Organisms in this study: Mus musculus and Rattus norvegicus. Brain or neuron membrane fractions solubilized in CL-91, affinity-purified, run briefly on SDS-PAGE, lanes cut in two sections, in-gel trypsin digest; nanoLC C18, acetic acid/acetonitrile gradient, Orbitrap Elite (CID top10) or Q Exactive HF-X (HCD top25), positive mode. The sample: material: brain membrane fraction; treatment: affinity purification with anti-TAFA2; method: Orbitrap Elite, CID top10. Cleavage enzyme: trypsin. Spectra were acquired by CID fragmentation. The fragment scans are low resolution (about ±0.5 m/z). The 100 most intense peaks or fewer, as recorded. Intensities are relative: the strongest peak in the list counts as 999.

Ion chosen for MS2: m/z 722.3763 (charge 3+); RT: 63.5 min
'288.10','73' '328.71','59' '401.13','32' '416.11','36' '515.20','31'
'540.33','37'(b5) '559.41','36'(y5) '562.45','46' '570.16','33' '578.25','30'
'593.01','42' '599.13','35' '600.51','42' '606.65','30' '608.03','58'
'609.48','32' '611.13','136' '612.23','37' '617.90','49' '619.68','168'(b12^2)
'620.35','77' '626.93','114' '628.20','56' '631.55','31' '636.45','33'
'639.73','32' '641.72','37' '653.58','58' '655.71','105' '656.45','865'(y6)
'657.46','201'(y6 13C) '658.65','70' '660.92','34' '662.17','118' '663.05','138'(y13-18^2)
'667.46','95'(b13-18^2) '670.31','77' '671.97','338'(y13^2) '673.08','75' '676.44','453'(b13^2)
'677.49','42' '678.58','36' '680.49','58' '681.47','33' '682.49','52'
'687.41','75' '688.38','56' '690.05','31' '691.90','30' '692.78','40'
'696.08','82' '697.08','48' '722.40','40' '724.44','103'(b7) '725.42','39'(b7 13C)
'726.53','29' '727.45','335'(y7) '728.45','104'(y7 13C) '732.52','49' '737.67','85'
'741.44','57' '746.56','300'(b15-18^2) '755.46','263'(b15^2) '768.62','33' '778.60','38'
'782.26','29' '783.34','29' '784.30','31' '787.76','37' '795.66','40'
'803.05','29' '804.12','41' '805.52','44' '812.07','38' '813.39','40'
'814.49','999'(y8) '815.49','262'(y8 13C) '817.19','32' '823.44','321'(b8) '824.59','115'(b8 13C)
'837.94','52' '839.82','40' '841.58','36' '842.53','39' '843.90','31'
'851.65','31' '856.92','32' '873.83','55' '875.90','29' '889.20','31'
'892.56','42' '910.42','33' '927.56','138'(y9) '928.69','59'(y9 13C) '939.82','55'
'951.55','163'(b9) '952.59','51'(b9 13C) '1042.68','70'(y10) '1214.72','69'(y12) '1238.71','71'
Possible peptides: {"DHSSLALVQN(+0.98)GDISAPSAILR": 0.98}
Modified residues: deamidation on N10
Monoisotopic mass: 2164.1124 Da
Precursor error: -2.5 ppm
Explained intensity: 61%
Protein's organism: Mus musculus
Residues the ladder does not order: D1-L5, A6-L7, N10-G11, S17-R21